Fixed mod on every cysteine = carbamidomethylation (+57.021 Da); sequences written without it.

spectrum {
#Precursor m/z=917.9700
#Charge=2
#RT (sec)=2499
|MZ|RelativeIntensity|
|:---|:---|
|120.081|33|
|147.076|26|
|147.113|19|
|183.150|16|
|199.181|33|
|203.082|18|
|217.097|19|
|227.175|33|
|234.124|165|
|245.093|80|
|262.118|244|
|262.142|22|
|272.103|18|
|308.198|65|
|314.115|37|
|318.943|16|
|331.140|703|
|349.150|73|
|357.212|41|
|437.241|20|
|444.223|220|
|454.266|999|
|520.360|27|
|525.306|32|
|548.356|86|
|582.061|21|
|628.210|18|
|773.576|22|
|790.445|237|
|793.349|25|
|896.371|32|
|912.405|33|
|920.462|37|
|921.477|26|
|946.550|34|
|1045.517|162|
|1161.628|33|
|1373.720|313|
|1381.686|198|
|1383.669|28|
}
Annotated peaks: 147.076 is y1 | 357.212 is y3 | 454.266 is y4 | 525.306 is y5 | 790.445 is y8 | 946.550 is y9 | 1161.628 is y12 | 1373.720 is y14 | 262.118 is b2 | 349.150 is b3 | 1045.517 is b10 | 1381.686 is b14 | 437.241 is y4-NH3 | 245.093 is b2-NH3 | 331.140 is b3-H2O | 444.223 is b4-H2O | 234.124 is a2 | 308.198 is int(PPL) | 120.081 is immonium F
Proposed sequence: NFSLPDSGARPPAAPPLQ
Est. probability: 90%
PTMs: none
Precursor mass error: -6.5 ppm
Matched intensity: 86%
Cleavages seen: 10 of 17
Protein: KN motif and ankyrin repeat domain-containing protein 4 (KANK4, Q5T7N3)
Position in protein: 72-89
Precursor neutral mass: 1833.925 Da

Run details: The origin of the sample is Homo sapiens. The peptide ions were fragmented by HCD.